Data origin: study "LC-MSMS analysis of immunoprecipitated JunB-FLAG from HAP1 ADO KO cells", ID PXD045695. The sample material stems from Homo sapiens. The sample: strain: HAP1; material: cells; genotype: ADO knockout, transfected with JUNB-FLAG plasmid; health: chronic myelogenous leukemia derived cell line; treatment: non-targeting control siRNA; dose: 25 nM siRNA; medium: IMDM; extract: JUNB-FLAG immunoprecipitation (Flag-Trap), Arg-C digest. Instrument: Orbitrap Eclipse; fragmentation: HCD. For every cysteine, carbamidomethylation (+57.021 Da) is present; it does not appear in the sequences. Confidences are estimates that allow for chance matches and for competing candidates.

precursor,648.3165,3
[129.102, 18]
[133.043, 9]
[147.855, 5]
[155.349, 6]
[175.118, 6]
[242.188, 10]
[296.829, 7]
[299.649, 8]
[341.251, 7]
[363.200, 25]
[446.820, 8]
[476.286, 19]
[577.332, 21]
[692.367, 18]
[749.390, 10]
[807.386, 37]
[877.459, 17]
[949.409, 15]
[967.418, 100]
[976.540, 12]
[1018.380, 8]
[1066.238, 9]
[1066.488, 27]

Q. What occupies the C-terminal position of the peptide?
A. It is arginine (R).

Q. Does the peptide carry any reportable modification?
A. No, nothing to report.

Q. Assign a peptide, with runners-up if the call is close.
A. LKVYMNQVCDDTITSR
Match probability: 0.99

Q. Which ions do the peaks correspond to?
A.
133.043 immonium C(cam)
175.118 y1
242.188 b2
341.251 b3
363.200 y3
476.286 y4
577.332 y5
692.367 y6
749.390 b6
807.386 y7
877.459 b7
949.409 y8-H2O
967.418 y8
976.540 b8
1066.488 y9

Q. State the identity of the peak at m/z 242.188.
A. Peak at m/z 242.188, assigned b2: the first 2 residues (LK), charge 1+.

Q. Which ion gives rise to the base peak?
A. The ion y8 gives the peak at m/z 967.418; it corresponds to the last 8 residues (CDDTITSR), charge 1+.